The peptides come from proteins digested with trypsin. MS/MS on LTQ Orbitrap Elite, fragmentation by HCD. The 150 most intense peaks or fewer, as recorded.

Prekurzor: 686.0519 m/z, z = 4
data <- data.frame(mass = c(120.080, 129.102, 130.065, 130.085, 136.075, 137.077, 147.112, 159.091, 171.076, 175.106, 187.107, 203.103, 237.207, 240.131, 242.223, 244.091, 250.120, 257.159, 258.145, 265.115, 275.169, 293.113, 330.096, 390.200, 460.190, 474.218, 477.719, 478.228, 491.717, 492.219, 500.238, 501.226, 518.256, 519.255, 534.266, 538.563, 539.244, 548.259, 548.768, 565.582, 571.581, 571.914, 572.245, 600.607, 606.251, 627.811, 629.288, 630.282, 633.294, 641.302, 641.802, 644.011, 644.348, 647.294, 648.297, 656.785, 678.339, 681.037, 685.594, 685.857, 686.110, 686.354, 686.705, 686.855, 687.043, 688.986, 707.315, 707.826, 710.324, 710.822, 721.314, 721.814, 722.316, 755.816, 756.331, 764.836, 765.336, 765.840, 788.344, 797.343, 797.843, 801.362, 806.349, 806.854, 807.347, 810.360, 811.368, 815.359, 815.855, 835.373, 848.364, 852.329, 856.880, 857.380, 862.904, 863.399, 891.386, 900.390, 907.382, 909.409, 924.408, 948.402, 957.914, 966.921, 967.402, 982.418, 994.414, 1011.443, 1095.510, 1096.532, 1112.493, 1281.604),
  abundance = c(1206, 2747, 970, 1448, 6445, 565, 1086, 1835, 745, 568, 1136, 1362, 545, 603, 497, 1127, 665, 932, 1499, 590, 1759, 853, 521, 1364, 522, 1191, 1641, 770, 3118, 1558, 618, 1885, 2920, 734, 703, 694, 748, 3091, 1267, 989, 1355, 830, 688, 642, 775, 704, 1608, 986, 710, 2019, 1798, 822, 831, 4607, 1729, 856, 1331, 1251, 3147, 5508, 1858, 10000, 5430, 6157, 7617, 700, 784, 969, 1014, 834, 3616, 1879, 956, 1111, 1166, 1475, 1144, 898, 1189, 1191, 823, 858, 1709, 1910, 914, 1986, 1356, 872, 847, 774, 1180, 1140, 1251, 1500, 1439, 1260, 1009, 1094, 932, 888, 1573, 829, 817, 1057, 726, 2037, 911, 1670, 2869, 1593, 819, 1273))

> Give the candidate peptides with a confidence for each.
TTEGRQDGHLWC[Carbamidomethyl]STTSNYEQDQK - almost certain

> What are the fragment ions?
{"129.102": "y1-H2O", "130.085": "y1-NH3", "136.075": "imm(Y)", "137.077": "imm(Y) 13C", "147.112": "y1", "159.091": "imm(W)", "175.106": "a2", "203.103": "b2", "244.091": "internal-QD", "257.159": "y2-H2O", "258.145": "y2-NH3", "275.169": "y2", "293.113": "internal-YE", "390.200": "y3", "491.717": "b9 2+", "492.219": "b9 2+ 13C", "500.238": "y4-H2O", "501.226": "y4-NH3", "518.256": "y4", "519.255": "y4 13C", "548.259": "b10 2+", "629.288": "y5-H2O", "630.282": "y5-NH3", "641.302": "b11 2+", "641.802": "b11 2+ 13C", "647.294": "y5", "648.297": "y5 13C", "721.314": "b12 2+", "721.814": "b12 2+ 13C", "722.316": "b12 2+ 13C2", "755.816": "b13-H2O 2+", "756.331": "b13-NH3 2+", "764.836": "b13 2+", "765.336": "b13 2+ 13C", "765.840": "b13 2+ 13C2", "788.344": "b7", "806.349": "b14-H2O 2+", "806.854": "b14-NH3 2+", "810.360": "y6", "811.368": "y6 13C", "815.359": "b14 2+", "815.855": "b14 2+ 13C", "856.880": "b15-H2O 2+", "857.380": "b15-NH3 2+", "900.390": "b16-H2O 2+", "907.382": "y7-NH3", "909.409": "b16 2+", "924.408": "y7", "957.914": "b17-NH3 2+", "982.418": "b9", "994.414": "y8-NH3", "1011.443": "y8", "1095.510": "b10", "1112.493": "y9", "1281.604": "b11"}

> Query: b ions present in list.
b2, b7, b9, b10, b11, b12, b13, b14 and b16.

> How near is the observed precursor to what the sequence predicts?
Theoretical m/z = 686.0519, thus error = +0.1 ppm.

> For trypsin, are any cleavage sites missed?
1, C-terminal to R5.

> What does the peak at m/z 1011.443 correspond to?
The identity of the m/z 1011.443 peak is y8: the last 8 residues (SNYEQDQK), charge 1+.